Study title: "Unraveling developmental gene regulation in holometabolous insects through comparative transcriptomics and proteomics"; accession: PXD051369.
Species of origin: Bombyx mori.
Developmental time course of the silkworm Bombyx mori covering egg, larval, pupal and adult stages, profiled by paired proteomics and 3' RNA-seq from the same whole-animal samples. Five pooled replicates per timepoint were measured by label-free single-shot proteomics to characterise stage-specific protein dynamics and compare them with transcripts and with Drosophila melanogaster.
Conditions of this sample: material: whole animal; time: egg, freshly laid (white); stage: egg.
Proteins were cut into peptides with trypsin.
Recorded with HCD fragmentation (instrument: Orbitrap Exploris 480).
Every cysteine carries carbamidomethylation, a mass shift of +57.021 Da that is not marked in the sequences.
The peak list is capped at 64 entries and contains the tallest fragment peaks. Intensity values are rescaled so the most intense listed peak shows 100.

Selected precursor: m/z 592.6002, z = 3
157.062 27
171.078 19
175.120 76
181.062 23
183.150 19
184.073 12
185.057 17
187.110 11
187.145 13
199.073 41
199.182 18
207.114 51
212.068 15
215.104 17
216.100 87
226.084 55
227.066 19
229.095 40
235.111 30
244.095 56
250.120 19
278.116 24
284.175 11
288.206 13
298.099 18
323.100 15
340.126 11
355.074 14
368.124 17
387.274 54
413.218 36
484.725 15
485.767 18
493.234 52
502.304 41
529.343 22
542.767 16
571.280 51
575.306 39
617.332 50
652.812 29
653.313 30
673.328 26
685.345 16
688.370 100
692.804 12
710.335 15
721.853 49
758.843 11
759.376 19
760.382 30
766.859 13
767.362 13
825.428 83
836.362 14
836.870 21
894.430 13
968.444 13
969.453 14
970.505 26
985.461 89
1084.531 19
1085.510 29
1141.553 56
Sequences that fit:
1. NENNYGVCHADDVLR (prob. 99%)
Modifications: only the fixed ones; Elemental formula: C72H110N24O27S; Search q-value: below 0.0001; Protein: Carboxylic ester hydrolase (Bmcce-7, E1CGA6); Residues: 447-461; Organism: Bombyx mori
Assignments:
157.062 27 none
171.078 19 none
175.120 76 y(1)
181.062 23 none
183.150 19 none
184.073 12 none
185.057 17 none
187.110 11 int(DV-CO)
187.145 13 none
199.073 41 none
199.182 18 none
207.114 51 none
212.068 15 none
215.104 17 int(DV)
216.100 87 a(2)
226.084 55 b(2)-H2O
227.066 19 b(2)-NH3
229.095 40 int(NN)
235.111 30 none
244.095 56 b(2)
250.120 19 int(NY-CO)
278.116 24 int(NY)
284.175 11 none
288.206 13 y(2)
298.099 18 int(CH)
323.100 15 none
340.126 11 b(3)-H2O
355.074 14 none
368.124 17 none
387.274 54 y(3)
413.218 36 y(7)^2
484.725 15 y(8)-NH3^2
485.767 18 none
493.234 52 y(8)^2
502.304 41 y(4)
529.343 22 none
542.767 16 y(9)^2
571.280 51 y(10)^2
575.306 39 none
617.332 50 y(5)
652.812 29 y(11)^2
653.313 30 y(11)^2 isotope
673.328 26 none
685.345 16 none
688.370 100 y(6)
692.804 12 none
710.335 15 none
721.853 49 none
758.843 11 none
759.376 19 none
760.382 30 none
766.859 13 y(13)^2
767.362 13 y(13)^2 isotope
825.428 83 y(7)
836.362 14 none
836.870 21 none
894.430 13 none
968.444 13 none
969.453 14 none
970.505 26 none
985.461 89 y(8)
1084.531 19 y(9)
1085.510 29 none
1141.553 56 y(10)